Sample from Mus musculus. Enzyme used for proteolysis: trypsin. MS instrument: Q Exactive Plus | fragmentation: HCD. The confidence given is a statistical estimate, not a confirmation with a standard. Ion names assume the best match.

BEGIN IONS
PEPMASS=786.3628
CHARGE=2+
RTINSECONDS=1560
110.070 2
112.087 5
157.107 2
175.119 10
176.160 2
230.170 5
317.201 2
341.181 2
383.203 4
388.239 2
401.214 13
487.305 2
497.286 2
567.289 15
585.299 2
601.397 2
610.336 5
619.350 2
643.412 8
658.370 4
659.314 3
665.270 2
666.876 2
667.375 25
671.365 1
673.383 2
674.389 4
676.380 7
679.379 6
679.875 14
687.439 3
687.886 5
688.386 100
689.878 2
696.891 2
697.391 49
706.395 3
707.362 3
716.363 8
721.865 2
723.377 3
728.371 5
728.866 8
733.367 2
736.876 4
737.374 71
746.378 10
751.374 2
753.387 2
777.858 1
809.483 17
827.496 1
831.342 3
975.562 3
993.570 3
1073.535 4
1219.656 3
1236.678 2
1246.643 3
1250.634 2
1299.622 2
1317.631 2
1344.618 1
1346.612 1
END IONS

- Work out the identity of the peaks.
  {"175.119": "y1 +R", "401.214": "y3 +PE", "665.270": "y5 +PS[Phospho]", "317.201": "b1 +[TMT6plex]-S", "388.239": "b2 +A", "487.305": "b3 +V", "643.412": "b4 +R", "157.107": "y1-H2O", "383.203": "y3-H2O", "567.289": "y5-H3PO4", "831.342": "y7-H3PO4", "809.483": "b6-H3PO4", "1073.535": "b8-H3PO4", "1299.622": "b10-H3PO4", "737.374": "precursor-H3PO4^2+", "777.858": "precursor-NH3^2+", "112.087": "immonium R-NH3", "230.170": "tag ion"}

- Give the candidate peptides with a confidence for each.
  [TMT6plex]-SAVRPS[Phospho]PS[Phospho]PER 99%